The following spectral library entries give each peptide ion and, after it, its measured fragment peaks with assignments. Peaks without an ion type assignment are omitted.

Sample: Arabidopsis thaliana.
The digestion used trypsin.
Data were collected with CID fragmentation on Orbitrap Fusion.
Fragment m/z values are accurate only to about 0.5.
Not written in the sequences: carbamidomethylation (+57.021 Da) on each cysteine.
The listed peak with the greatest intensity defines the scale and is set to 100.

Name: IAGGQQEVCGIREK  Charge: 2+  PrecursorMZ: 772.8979
276.12   18 y2,
399.18   43 a5,
432.12   56 y3,
545.19   72 y4,
555.29   23 b6,
602.42   24 y5,
652.71   51 y11 2+,
680.85   100 y12 2+,
699.97   45 b13 2+,
763.84   49 prec-H2O 2+,
1101.43   43 y9-NH3
Estimated confidence: secure

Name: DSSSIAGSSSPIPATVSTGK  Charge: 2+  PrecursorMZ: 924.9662
392.20   31 y4,
561.17   23 b6,
592.39   25 y6,
705.34   25 b8,
760.42   100 y8,
780.64   24 y17 2+,
861.40   39 b10-H2O,
915.95   22 prec-H2O 2+,
970.63   93 y10,
1057.45   19 y11,
1144.73   23 y12,
1231.51   16 y13,
1288.72   17 y14,
1289.62   13 y14 13C,
1359.69   35 y15
Estimated confidence: secure